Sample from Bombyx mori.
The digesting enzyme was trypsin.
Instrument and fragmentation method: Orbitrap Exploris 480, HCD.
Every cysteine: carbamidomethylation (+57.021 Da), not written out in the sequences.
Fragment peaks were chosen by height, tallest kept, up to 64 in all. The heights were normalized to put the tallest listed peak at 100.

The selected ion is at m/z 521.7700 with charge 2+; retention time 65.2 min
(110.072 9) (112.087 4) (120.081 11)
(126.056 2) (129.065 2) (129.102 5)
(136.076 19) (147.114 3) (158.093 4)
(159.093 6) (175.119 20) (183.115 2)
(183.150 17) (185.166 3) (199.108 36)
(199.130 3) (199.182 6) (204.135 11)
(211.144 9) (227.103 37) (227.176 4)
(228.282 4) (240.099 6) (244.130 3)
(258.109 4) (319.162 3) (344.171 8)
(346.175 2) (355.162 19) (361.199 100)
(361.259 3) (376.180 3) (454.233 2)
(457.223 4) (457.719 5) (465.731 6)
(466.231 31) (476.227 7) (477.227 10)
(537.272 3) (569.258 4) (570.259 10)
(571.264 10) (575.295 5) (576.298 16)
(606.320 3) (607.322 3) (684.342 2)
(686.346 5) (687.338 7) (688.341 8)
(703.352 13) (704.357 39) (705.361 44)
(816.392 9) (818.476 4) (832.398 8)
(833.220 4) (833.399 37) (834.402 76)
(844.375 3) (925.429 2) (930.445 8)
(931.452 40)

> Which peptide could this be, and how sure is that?
- LPEQVDWR (99%)

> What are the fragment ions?
175.12: y1 +R
361.20: y2 +W
476.23: y3 +D
575.30: y4 +V
703.35: y5 +Q
832.40: y6 +E
211.14: b2 +LP
158.09: y1-NH3
344.17: y2-NH3
183.15: a2
355.16: int. PEQ
454.23: int. PEQV
569.26: int. PEQVD
112.09: imm R-NH3
159.09: imm W

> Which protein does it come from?
Cysteine proteinase (cysteine proteinase: BCP, Q26425), residues 127 to 134; it is shared, with other genes numbering 1.

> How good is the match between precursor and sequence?
The theoretical m/z is 521.7694, which gives an error of +1.1 ppm.